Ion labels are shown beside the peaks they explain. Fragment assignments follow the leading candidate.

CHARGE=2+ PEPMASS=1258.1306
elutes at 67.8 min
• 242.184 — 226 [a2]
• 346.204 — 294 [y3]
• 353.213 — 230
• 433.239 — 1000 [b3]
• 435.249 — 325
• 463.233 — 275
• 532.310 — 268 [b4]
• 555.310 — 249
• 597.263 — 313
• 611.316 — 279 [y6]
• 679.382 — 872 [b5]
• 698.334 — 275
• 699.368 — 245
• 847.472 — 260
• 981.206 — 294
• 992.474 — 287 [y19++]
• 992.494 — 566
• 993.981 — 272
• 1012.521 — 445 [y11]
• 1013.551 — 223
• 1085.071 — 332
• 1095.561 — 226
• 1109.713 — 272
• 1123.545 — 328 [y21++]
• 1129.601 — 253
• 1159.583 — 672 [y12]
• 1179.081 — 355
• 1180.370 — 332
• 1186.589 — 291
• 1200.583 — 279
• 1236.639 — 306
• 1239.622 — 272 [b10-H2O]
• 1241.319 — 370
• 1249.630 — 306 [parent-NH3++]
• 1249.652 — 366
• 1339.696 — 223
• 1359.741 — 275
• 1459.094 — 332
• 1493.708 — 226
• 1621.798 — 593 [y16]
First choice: (cam)-LVYVFSQDFTVFGGSLSGAHAQK
ID confidence: possible, 40%
Could also be: something unlisted - possible, 60%

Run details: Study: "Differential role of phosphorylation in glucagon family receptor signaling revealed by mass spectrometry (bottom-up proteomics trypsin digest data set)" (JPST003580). Taxon: Homo sapiens. Experimental condition: strain: FreeStyle 293-F; material: cells; treatment: biotinylated GCGR agonist; dose: 1 µM; time: 10 min. The proteins underwent trypsin digestion.